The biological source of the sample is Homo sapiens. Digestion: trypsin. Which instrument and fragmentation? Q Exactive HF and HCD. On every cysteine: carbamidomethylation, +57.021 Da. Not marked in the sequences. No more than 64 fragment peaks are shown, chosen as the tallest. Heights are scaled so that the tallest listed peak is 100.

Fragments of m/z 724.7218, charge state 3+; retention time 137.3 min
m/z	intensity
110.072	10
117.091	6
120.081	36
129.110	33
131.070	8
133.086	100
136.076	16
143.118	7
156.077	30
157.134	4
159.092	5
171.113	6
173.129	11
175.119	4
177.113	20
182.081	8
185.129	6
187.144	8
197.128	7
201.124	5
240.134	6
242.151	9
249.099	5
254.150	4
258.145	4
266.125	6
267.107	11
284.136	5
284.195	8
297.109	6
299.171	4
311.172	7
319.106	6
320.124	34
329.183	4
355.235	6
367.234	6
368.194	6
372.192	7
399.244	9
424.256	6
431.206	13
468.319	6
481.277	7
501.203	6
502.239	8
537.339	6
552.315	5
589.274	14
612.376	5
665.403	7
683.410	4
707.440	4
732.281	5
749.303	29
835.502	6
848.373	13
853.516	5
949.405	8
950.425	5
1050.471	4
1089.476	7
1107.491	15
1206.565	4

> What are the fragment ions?
156.077 is y1; 284.136 is y2; 431.206 is y3; 502.239 is y4; 589.274 is y5; 749.303 is y6; 848.373 is y7; 1050.471 is y9; 1107.491 is y10; 1206.565 is y11; 242.151 is b3; 299.171 is b4; 683.410 is b8; 853.516 is b10; 266.125 is y2-18; 267.107 is y2-17; 732.281 is y6-17; 1089.476 is y10-18; 368.194 is b5-18; 481.277 is b6-18; 552.315 is b7-18; 665.403 is b8-18; 835.502 is b10-18; 240.134 is int(LGS-18); 258.145 is int(LGS); 319.106 is int(CSA); 329.183 is int(ALGS); 355.235 is int(ALLG); 110.072 is immonium H; 120.081 is immonium F

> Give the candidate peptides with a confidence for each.
GALGSIALLGLVGTTVCSAFQH
Estimated confidence: 99%
Other candidates: -

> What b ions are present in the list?
b3, b4, b8 and b10.

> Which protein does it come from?
Glutathione S-transferase 3, mitochondrial (MGST3, O14880), residues 115 to 136.

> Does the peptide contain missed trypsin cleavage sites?
Missed sites: 0.